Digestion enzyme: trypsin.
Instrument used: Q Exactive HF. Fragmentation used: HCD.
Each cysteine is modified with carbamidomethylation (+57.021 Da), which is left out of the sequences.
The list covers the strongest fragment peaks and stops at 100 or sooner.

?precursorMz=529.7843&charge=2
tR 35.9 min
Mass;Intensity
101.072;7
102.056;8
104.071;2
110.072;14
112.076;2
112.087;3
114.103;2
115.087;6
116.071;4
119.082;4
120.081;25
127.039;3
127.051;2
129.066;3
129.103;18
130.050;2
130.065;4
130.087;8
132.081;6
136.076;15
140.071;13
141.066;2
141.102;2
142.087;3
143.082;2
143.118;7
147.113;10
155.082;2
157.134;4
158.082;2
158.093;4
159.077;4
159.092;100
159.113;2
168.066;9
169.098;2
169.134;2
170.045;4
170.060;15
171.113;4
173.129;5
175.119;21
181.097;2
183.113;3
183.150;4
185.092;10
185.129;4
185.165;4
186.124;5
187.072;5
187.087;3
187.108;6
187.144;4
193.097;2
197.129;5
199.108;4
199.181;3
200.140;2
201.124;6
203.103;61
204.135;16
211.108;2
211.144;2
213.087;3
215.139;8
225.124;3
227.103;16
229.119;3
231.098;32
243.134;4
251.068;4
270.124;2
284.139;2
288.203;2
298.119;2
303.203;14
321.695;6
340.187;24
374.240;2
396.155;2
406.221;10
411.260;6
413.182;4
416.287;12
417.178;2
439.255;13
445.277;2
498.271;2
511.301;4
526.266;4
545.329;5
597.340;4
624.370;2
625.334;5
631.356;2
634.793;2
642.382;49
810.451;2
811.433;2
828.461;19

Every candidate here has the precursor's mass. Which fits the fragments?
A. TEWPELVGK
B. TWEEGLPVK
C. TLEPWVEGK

A
Compare the matched b and y ions: 10 for A, 4 for B and 3 for C.

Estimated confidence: very high
Annotation:
| m/z | ion |
|---|---|
| 102.06 | E immonium |
| 129.10 | y1-H2O |
| 130.09 | y1-NH3 |
| 147.11 | y1 |
| 159.09 | W immonium |
| 186.12 | y2-H2O |
| 187.11 | y2-NH3 |
| 199.11 | internal PE-CO |
| 203.10 | a2 |
| 204.14 | y2 |
| 213.09 | b2-H2O |
| 215.14 | internal EL-CO |
| 225.12 | internal EL-H2O |
| 227.10 | internal PE |
| 231.10 | b2 |
| 243.13 | internal EL |
| 284.14 | internal WP |
| 303.20 | y3 |
| 321.70 | y6²⁺ |
| 340.19 | internal PEL |
| 406.22 | y7-NH3²⁺ |
| 413.18 | internal EWP |
| 416.29 | y4 |
| 417.18 | b3 |
| 439.26 | internal PELV |
| 526.27 | internal WPEL |
| 545.33 | y5 |
| 624.37 | y6-H2O |
| 642.38 | y6 |
| 810.45 | y7-H2O |
| 811.43 | y7-NH3 |
| 828.46 | y7 |